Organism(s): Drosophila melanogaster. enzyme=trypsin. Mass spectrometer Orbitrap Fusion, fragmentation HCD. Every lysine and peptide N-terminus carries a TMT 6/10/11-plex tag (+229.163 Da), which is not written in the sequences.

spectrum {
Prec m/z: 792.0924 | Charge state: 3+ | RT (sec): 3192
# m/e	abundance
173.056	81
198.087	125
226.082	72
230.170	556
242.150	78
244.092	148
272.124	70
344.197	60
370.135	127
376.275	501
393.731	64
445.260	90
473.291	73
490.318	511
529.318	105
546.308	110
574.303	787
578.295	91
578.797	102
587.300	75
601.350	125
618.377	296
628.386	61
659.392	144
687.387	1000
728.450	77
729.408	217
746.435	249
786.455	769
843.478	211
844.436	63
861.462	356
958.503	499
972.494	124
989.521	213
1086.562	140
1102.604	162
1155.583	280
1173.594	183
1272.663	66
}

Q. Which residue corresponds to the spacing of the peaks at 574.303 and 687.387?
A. The match is leucine or isoleucine (L/I): gap 113.084, residue mass 113.084.

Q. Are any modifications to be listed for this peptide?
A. No modification to report.

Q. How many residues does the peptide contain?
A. Number of residues: 17.

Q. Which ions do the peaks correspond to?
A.
* 376.275 = y1 +K
* 490.318 = y2 +N
* 618.377 = y3 +Q
* 746.435 = y4 +Q
* 861.462 = y5 +D
* 989.521 = y6 +Q
* 1102.604 = y7 +L
* 844.436 = y13(2+)
* 445.260 = b2 +TN
* 574.303 = b3 +E
* 687.387 = b4 +I
* 786.455 = b5 +V
* 843.478 = b6 +G
* 958.503 = b7 +D
* 1086.562 = b8 +Q
* 1173.594 = b9 +S
* 1272.663 = b10 +V
* 473.291 = y2-NH3
* 729.408 = y4-NH3
* 972.494 = y6-NH3
* 1155.583 = b9-H2O
* 546.308 = a3
* 659.392 = a4
* 173.056 = internal GD
* 226.082 = internal NE-H2O
* 242.150 = internal LQ
* 244.092 = internal NE
* 272.124 = internal VGD
* 230.170 = cleaved tag

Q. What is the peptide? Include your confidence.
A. {"TNEIVGDQSVLQDQQNK": "99%"}